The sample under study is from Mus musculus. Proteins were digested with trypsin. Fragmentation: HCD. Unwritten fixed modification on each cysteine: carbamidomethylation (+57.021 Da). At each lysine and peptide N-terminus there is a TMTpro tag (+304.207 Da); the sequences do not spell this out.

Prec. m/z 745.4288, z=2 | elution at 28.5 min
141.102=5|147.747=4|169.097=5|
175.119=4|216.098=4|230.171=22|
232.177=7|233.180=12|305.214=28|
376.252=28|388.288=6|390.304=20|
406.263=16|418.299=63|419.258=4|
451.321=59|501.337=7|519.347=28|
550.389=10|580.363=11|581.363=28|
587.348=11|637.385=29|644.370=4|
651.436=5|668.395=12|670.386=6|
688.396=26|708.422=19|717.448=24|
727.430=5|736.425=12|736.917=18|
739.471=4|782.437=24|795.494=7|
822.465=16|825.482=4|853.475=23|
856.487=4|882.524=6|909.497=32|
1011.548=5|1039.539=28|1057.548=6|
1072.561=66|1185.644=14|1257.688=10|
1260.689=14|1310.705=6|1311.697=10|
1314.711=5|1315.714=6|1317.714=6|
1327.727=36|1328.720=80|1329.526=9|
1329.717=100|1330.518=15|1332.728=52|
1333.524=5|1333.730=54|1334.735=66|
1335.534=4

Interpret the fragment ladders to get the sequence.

The precursor at m/z 745.4288 with charge 2+ has a neutral mass of 1488.843 Da.

y ladder, read from the C-terminal end, beginning with water plus a proton (19.018):
y1 451.321: +432.303 = K(+304.21)
y2 580.363: +129.042 = E
y3 637.385: +57.022 = G
y4 708.422: +71.037 = A
y5 822.465: +114.043 = N
y6 909.497: +87.032 = S
y7 1072.561: +163.064 = Y
Final y -> MH+: 417.29 = L/I with the terminal +304.21

We read the b series from the N-terminus, starting from a proton (1.007):
b1 418.299: +417.292 = L/I with the terminal +304.21
b2 581.363: +163.064 = Y
b3 668.395: +87.032 = S
b4 782.437: +114.042 = N
b5 853.475: +71.038 = A
b ion 1039.539: +186.064 = perhaps W, or A + D, or E + G (order unknown)
Last b ion to whole peptide (MH+, less water): 432.30 = K(+304.21)

The peptide in the match is IYSNAGEK, at 1488.843 Da by calculation. Telling L from I takes more than these masses.

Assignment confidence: 0.99
Explained peaks: intact tag 305.214, a1 390.304, b1 418.299, y1 451.321, y2 580.363, b2 581.363, y3 637.385, b3 668.395, y4 708.422, precursor-18^2 736.425, precursor-17^2 736.917, b4 782.437, y5 822.465, a5 825.482, b5 853.475, y6 909.497, a7 1011.548, b7 1039.539, y7 1072.561